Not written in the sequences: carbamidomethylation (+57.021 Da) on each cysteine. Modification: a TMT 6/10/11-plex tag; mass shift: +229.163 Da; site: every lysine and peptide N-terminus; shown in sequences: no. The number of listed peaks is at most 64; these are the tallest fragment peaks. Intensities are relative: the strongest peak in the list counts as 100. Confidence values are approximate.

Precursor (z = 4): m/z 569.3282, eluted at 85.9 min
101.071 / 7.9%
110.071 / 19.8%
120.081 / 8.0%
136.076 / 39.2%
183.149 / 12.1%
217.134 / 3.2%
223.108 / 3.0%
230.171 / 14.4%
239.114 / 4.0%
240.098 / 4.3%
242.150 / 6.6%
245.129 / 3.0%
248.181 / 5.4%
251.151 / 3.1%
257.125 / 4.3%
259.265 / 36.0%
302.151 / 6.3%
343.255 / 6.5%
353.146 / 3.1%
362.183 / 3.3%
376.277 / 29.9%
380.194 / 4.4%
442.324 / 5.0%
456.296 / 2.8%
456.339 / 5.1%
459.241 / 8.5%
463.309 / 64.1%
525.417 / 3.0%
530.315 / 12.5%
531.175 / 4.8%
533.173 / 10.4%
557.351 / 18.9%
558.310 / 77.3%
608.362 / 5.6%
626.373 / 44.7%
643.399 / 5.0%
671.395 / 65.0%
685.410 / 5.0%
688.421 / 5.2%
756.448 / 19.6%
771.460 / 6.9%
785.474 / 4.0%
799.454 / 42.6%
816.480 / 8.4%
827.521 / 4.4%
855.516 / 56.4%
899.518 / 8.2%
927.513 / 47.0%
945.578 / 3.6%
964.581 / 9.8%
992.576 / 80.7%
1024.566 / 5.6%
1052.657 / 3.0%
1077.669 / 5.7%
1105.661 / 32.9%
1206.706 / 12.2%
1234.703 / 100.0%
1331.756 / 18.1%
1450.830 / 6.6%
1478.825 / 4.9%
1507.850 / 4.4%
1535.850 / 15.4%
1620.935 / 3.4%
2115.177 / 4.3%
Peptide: LVN(deam)AGAVHLEPFGIYSK
How sure: 0.99
Formula: C101[13C]8H170N22[15N]2O28 | Theoretical neutral mass: 2273.2825 Da | Share of listed intensity explained: 61% | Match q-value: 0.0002 | Source protein: Methionine-binding lipoprotein MetQ (metQ, O32167) | Residues: 103-119
Ions assigned: H immonium 110.07, F immonium 120.08, Y immonium 136.08, int. PF-CO 217.13, tag ion 230.17, int. PF 245.13, int. HL 251.15, int. PFG 302.15, b1 343.26, int. HLE-H2O 362.18, y1 376.28, int. HLE 380.19, b2 442.32, y2 463.31, b3 557.35, y3-H2O 608.36, y3 626.37, b5 685.41, b6 756.45, a7 827.52, b7 855.52, a8 964.58, b8 992.58, a9 1077.67, b9 1105.66, a10 1206.71, b10 1234.70, b11 1331.76, a12 1450.83, b12 1478.83, a13 1507.85, b13 1535.85

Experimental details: Species: Bacillus subtilis PY79. Sample details: strain: PY79; material: mature spores; extract: high pH reversed-phase peptide fraction; fraction: 6. Protein cleavage by trypsin. Instrument = Orbitrap Fusion.